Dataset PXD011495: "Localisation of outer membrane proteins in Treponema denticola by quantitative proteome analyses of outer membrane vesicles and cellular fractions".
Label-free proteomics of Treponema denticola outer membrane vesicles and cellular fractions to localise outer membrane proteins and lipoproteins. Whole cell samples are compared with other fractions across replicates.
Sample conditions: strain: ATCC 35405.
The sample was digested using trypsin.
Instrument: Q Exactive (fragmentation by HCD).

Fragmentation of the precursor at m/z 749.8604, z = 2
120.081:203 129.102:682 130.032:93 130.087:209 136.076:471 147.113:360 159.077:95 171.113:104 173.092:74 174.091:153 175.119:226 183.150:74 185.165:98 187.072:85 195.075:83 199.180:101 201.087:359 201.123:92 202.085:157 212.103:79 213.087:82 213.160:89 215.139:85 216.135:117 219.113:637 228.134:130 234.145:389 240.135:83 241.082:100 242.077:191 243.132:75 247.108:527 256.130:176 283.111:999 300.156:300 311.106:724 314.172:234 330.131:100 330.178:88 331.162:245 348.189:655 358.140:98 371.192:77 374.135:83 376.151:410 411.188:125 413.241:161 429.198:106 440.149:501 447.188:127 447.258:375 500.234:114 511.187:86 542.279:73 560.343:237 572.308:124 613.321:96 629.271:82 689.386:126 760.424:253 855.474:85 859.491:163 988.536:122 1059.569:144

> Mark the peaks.
129.10 y1-18
130.09 y1-17
136.08 immonium Y
147.11 y1
171.11 VA internal
173.09 EA-28 internal
185.17 LV-28 internal
201.09 EA internal
213.16 LV internal
215.14 EL-28 internal
216.14 y2-18
234.15 y2
243.13 EL internal
247.11 b2-64
283.11 a2
300.16 AEV internal
311.11 b2
314.17 AEL internal
330.13 EAE internal
330.18 y3-18
331.16 y3-17
348.19 y3
371.19 AEVA internal
376.15 b3-64
413.24 VAEL internal
429.20 EAEV internal
440.15 b3
447.19 b4-64
447.26 y4
511.19 b4
560.34 y5
689.39 y6
760.42 y7
859.49 y8
988.54 y9
1059.57 y10

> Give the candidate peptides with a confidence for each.
M[Oxidation]YEAEVAELVNSK, secure